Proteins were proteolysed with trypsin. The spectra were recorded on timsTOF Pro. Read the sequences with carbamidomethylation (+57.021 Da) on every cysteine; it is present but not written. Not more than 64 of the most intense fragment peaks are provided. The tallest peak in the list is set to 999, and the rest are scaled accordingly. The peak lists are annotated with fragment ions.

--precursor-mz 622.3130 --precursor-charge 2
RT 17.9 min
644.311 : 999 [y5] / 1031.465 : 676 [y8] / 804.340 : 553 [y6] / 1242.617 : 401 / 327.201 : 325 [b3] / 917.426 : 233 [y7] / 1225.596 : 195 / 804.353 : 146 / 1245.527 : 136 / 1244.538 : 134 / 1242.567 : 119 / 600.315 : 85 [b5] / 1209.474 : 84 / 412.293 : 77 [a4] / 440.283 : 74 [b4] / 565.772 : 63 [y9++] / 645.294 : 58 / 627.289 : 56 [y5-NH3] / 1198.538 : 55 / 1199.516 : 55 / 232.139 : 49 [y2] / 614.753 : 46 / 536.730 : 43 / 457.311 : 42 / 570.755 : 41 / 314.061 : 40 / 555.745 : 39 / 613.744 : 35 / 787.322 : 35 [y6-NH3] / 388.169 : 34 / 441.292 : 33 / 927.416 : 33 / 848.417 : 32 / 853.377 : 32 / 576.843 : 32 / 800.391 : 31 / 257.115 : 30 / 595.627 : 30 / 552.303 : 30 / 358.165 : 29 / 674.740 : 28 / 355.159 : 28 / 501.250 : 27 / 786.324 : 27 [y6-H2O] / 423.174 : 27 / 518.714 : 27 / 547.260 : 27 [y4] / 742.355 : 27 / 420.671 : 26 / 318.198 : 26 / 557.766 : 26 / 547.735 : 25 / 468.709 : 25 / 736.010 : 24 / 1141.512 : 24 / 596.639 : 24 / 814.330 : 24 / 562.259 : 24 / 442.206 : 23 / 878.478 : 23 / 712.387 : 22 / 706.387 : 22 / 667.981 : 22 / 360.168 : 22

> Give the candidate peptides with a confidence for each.
1) IVNLCPWEGR [0.99]